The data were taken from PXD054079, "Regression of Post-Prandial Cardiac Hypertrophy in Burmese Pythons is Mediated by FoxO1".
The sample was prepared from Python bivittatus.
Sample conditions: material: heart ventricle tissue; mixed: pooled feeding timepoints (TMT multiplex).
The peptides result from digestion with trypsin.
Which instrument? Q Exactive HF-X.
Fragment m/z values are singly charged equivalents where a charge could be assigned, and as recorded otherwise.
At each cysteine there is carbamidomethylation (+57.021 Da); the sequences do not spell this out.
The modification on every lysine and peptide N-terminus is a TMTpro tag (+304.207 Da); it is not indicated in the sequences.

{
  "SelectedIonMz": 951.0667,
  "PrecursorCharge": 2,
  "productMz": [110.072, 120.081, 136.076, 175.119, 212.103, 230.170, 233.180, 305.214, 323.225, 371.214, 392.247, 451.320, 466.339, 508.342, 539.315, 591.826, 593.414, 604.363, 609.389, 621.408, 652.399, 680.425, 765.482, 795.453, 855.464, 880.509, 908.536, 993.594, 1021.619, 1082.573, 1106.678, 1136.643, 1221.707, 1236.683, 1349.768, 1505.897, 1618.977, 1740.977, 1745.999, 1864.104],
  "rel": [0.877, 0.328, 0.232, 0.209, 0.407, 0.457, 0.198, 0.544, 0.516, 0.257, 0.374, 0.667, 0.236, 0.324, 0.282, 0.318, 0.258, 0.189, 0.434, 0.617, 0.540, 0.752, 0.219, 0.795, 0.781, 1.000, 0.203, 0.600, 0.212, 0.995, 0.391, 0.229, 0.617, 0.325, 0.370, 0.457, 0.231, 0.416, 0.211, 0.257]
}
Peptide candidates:
* SFLLDLLN(deam)ATGK (confidence 99%)
Monoisotopic mass: 1900.1167 Da | Precursor mass error: +1.1 ppm | Matched intensity: 49% | Cleavages seen: 11 of 11 | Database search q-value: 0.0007 | Species: Python bivittatus
Labelled peaks: 451.320 [y1 +K]; 508.342 [y2 +G]; 609.389 [y3 +T]; 680.425 [y4 +A]; 795.453 [y5 +N(deam)]; 908.536 [y6 +L]; 1021.619 [y7 +L]; 1136.643 [y8 +D]; 392.247 [b1 +S]; 539.315 [b2 +F]; 652.399 [b3 +L]; 765.482 [b4 +L]; 880.509 [b5 +D]; 993.594 [b6 +L]; 1106.678 [b7 +L]; 1221.707 [b8 +N(deam)]; 120.081 [imm F]; 305.214 [tag ion]